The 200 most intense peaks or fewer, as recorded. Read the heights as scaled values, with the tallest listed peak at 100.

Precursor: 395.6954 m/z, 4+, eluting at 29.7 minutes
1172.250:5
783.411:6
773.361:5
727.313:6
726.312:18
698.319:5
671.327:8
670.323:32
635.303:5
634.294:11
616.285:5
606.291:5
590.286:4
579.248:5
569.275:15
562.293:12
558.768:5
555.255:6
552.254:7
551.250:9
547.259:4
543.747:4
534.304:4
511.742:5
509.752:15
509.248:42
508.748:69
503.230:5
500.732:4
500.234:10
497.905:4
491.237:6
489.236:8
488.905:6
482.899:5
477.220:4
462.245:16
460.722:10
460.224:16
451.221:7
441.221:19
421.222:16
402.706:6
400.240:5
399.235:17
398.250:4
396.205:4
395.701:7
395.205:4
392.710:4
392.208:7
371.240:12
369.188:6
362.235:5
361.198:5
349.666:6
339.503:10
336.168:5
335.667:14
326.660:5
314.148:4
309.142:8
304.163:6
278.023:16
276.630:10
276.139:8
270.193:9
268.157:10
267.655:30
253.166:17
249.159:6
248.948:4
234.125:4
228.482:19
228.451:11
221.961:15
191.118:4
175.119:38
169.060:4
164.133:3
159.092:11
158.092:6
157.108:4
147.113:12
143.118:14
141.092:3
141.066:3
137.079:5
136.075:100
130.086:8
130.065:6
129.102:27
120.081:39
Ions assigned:
y1 +R	175.119
y2 +E	304.163
y3 +H	441.221
y4 +Q	569.275
y5 +T	670.323
y5++	335.667
y6 +L	783.411
y6++	392.208
b5	547.259
b6 +S	634.294
y1-H2O	157.108
y1-NH3	158.092
y4-H2O++	276.139
y4-NH3++	276.630
y5-H2O++	326.660
y8-NH3++	508.748
b6-H2O	616.285
b6-NH3++	309.142
a2	191.118
immonium F	120.081
immonium Y	136.075
immonium Y M+1	137.079
y5++ M+1	336.168
y6++ M+1	392.710
y8-NH3++ M+1	509.248
y8-NH3++ M+2	509.752
b6 M+1	635.303
y5 M+1	671.327
First choice: AFRDGSYLTQHER
Reliability: 0.99
Chemical formula: C68H102N22O22
Theoretical neutral mass: 1578.7539 Da
Error: -0.9 ppm
Intensity explained: 47%
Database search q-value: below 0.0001
Source protein: Zinc finger protein 329 (ZNF329, Q86UD4)
Measured neutral mass: 1578.752 Da

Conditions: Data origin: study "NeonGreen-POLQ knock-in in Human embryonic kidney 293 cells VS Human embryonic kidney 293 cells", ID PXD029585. The analysed material came from Homo sapiens. Experimental condition: strain: HEK-293T; material: nuclear extract; extract: mNeonGreen-Trap immunoprecipitation. Proteolysis: trypsin. Instrument: Orbitrap Exploris 480, HCD.